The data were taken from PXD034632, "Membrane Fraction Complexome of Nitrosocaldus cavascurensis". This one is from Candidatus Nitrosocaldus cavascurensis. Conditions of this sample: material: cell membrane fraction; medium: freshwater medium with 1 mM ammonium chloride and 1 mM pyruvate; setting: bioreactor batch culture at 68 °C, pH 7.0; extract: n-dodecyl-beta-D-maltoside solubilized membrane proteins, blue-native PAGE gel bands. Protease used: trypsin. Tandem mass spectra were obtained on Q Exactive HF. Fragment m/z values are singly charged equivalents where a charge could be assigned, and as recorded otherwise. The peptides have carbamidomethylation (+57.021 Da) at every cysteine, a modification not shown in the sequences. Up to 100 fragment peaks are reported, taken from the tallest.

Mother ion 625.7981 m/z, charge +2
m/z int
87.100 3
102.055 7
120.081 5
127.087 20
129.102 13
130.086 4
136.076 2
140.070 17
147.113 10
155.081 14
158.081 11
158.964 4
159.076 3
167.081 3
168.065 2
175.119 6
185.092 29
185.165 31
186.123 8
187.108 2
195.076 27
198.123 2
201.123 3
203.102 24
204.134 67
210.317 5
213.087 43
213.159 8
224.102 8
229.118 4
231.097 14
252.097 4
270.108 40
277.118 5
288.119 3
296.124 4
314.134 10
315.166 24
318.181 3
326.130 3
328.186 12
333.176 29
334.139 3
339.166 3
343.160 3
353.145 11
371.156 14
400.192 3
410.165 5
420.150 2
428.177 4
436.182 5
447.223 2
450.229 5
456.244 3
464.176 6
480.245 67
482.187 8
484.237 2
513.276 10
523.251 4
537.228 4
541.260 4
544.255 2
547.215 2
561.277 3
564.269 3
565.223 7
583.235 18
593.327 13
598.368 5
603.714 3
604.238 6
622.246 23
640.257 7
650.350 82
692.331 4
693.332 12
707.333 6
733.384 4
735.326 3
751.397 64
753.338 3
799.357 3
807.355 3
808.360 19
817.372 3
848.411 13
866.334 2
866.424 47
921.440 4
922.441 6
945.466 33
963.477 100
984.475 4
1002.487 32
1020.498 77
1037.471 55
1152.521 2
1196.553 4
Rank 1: ETGPDTGIFEGK
Posterior probability: 0.99
Other possibilities: none found
Mods: none | Calculated mass: 1249.5826 Da | Explained intensity: 68% | Bond coverage: 11 of 11 | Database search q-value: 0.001 | From protein: Putative Surface associated S-layer protein (NCAV_0187, A0A2K5AP30) | Measured neutral mass: 1249.582 Da | Order not shown by the fragments: none
Matched peaks:
a1 102.055
F immonium 120.081
internal GP-CO 127.087
y1-H2O 129.102
y1-NH3 130.086
y1 147.113
internal GP 155.081
internal TG 159.076
y2-H2O 186.123
y2-NH3 187.108
a2 203.102
y2 204.134
b2-H2O 213.087
b2 231.097
b3-H2O 270.108
internal FE 277.118
b3 288.119
internal PDT-H2O 296.124
internal PDT 314.134
y3-H2O 315.166
internal GIF 318.181
y3 333.176
internal FEG 334.139
internal TGPD 371.156
internal GIFE 447.223
y4 480.245
b5-H2O 482.187
internal PDTGI 484.237
y11++ 561.277
b6-H2O 583.235
y5 593.327
b7-H2O 640.257
y6 650.350
y7-H2O 733.384
y7 751.397
b8-H2O 753.338
y8-H2O 848.411
y8 866.424
y9-H2O 945.466
y9 963.477
y10-H2O 1002.487
y10 1020.498